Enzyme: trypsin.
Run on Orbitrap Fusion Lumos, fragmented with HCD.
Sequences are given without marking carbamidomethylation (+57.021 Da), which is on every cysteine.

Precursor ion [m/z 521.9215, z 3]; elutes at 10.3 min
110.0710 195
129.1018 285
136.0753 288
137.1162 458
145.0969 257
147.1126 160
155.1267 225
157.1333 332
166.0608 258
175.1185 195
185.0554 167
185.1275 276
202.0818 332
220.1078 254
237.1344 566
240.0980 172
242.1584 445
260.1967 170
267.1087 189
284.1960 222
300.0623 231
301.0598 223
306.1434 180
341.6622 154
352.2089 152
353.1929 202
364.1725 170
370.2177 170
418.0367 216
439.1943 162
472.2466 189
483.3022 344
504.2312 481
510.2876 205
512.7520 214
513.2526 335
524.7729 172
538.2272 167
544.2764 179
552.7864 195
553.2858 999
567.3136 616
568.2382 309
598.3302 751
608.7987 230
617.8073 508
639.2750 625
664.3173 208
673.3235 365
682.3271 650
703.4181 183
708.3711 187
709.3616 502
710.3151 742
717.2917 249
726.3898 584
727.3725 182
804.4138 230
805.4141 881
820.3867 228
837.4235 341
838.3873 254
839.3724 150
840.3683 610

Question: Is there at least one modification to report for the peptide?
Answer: Yes - a heavy SILAC label on K14.

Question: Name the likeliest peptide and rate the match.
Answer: TAEHEAAQQDLQSK(+8) (99%)

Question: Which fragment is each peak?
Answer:
155.1267: y1+
242.1584: y2+
370.2177: y3+
483.3022: y4+
598.3302: y5+
726.3898: y6+
439.1943: b4+
568.2382: b5+
639.2750: b6+
710.3151: b7+
137.1162: y1-H2O+
352.2089: y3-H2O+
353.1929: y3-NH3+
708.3711: y6-H2O+
709.3616: y6-NH3+
837.4235: y7-NH3+
145.0969: a2+
110.0710: imm H

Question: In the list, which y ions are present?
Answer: y1, y2, y3, y4, y5 and y6.

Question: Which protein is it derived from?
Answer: Kinectin (KTN1, Q86UP2), residues 508 to 521.